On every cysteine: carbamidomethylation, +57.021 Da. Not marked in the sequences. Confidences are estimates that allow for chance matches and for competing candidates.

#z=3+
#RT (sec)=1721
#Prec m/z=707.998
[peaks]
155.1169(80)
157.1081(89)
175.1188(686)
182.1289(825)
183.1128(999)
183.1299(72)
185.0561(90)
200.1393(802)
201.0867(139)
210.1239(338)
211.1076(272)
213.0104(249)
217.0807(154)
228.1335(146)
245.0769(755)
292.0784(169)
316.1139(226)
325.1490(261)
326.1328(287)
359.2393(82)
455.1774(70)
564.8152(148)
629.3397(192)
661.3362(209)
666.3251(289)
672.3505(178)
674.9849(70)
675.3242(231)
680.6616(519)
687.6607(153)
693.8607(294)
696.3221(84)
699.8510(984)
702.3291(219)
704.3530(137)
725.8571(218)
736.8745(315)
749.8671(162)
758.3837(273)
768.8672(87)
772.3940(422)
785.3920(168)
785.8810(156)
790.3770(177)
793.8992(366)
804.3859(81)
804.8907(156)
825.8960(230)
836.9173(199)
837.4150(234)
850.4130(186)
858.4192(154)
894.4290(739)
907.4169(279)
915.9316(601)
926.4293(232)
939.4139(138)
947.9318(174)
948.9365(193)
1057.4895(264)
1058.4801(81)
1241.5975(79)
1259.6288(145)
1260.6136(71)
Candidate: QVDEAEEEVTRM(ox)NTQK(carb)R (doubtful, 30%)
Observed mass: 2120.972 Da
Peak labels:
- y_1-H2O, 157.1081
- y_1, 175.1188
- a_2, 200.1393
- b_2-H2O, 210.1239
- b_2-NH3, 211.1076
- b_2, 228.1335
- int DEA, 316.1139
- b_3-H2O, 325.1490
- b_3-NH3, 326.1328
- b_4-NH3, 455.1774
- y_10-CH4SO++, 629.3397
- y_10++, 661.3362
- y_11-CH4SO++, 693.8607
- precursor-NH3+++, 702.3291
- y_11++, 725.8571
- y_12-CH4SO++, 758.3837
- y_12++, 790.3770
- y_13-CH4SO++, 793.8992
- y_13++, 825.8960
- y_15-CH4SO++, 915.9316
- y_15-NH3++, 939.4139
- y_15++, 947.9318

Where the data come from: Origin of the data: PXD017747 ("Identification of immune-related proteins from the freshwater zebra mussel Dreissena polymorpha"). The analysed material came from Dreissena polymorpha. Protease used: trypsin. Measurements were performed with Q Exactive HF as the instrument.